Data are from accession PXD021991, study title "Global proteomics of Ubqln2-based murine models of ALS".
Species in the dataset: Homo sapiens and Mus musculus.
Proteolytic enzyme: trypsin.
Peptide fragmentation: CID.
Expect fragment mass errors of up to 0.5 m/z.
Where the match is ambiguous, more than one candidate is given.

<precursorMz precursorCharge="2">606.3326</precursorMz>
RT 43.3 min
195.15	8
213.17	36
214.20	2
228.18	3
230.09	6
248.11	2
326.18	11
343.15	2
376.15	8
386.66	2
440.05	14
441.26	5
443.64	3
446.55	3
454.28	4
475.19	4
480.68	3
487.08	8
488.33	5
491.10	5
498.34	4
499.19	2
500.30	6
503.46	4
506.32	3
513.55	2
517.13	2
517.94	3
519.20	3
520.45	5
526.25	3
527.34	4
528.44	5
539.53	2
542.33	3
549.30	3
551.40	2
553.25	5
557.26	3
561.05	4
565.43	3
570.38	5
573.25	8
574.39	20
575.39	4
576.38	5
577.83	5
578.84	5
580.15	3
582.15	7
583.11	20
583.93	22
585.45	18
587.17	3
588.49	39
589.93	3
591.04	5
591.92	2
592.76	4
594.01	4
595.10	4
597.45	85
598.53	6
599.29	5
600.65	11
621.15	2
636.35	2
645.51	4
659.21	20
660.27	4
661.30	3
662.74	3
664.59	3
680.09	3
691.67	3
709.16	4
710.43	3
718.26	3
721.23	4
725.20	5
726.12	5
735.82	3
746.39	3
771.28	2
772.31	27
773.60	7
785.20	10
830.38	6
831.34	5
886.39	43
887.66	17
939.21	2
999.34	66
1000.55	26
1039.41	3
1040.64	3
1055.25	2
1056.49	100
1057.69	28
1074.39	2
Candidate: (tmt)-QETAINIGH (confidence 0.99)
Elemental formula: C49[13C]4H87N14[15N]O17 | Matched intensity: 54% | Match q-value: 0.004
Ion assignments: 1056.49 = b8, 597.45 = p-H2O++, 999.34 = b7, 886.39 = b6, 588.49 = b3, 213.17 = y2, 1057.69 = b8 13C, 772.31 = b5, 659.21 = b4, 440.05 = y4, 326.18 = y3, 195.15 = y2-H2O, 487.08 = b2, 553.25 = y5, 725.20 = y7, 660.27 = b4 13C, 1039.41 = b8-NH3